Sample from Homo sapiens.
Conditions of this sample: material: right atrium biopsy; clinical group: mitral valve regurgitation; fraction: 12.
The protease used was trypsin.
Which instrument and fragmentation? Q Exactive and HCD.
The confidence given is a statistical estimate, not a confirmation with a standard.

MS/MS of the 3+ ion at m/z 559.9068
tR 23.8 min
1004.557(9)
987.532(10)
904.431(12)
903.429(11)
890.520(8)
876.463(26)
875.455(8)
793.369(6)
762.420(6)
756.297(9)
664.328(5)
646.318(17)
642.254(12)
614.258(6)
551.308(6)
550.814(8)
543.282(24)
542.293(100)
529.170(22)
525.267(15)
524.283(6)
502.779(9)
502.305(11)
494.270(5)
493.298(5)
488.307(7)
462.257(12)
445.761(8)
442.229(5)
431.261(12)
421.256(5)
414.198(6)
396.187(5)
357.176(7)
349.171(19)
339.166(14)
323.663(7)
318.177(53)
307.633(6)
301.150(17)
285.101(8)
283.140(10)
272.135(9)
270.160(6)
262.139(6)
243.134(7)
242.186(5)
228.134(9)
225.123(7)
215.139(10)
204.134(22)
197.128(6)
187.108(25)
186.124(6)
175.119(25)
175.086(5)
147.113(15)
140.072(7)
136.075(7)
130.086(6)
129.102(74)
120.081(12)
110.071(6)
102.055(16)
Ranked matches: {"M(+15.99)HEDINEEW(+15.99)ISDK": 0.85, "something unlisted": 0.15}
Theoretical neutral mass: 1676.6988 Da
Share of listed intensity explained: 30%
Precursor neutral mass: 1676.699 Da
What each peak is:
  129.102 y1-H2O+
  529.170 b4+
  349.171 y3+
  646.318 y5-H2O+
  102.055 immonium E
  147.113 y1+
  642.254 b5+
  462.257 y4+
  756.297 b6+
  285.101 b2+
  323.663 y5-H2O++
  130.086 y1-NH3+
  110.071 immonium H
  262.139 y2+
  614.258 a5+
  793.369 y6+
  664.328 y5+
  175.086 y3++